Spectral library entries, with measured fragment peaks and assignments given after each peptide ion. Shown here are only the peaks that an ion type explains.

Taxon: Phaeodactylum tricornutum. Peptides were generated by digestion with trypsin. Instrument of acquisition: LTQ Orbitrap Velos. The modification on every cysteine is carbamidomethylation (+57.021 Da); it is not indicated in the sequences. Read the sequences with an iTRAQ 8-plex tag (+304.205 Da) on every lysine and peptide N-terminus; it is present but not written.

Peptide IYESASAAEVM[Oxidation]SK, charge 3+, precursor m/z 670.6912
(102.055,31) immonium E
(305.209,51) tag ion
(418.289,76) b1
(451.312,100) y1
(538.345,74) y2
(563.283,27) y8-NH3++
(621.385,38) y3-CH4SO
(685.379,35) y3
(710.393,57) b3
(784.446,30) y4
(797.423,34) b4
(868.463,26) b5
(937.494,35) b6-H2O
(955.496,27) b6
(1026.537,42) b7
(1097.568,28) b8
(1226.597,29) b9
Certainty: 99%

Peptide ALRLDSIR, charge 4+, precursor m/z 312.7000
(175.119,16) y1
(288.203,5) y2
(305.211,3) tag ion
(375.235,22) y3
(380.227,16) y6++
(385.220,3) int(RLD)
(427.763,5) y7-H2O++
(428.257,5) y7-NH3++
(436.769,100) y7++
(490.262,7) y4
(498.305,4) int(LRLD)
(585.335,3) y5-H2O
(603.347,8) y5
(742.417,4) y6-NH3
Certainty: 99%

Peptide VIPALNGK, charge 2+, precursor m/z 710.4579
(169.097,11) int(PA)
(282.181,5) int(IPA)
(305.209,23) tag ion
(376.282,15) a1
(396.224,4) int(PALN)
(404.277,100) b1
(451.316,10) y1
(489.368,8) a2
(508.336,12) y2
(517.361,30) b2
(622.380,11) y3
(735.463,6) y4
(806.504,4) y5
(903.553,30) y6
(1016.630,6) y7
Certainty: 99%

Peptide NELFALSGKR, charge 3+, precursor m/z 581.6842
(175.119,70) y1
(305.209,56) tag ion
(419.254,63) b1
(548.295,100) b2
(575.681,50) parent-H2O+++
(576.006,69) parent-NH3+++
(598.375,55) y8++
(661.378,75) b3
(662.897,42) y9++
(734.446,37) y4-NH3
(751.473,40) y4
(808.444,47) b4
(879.485,63) b5
(935.587,49) y6
(1082.663,44) y7
Certainty: 99%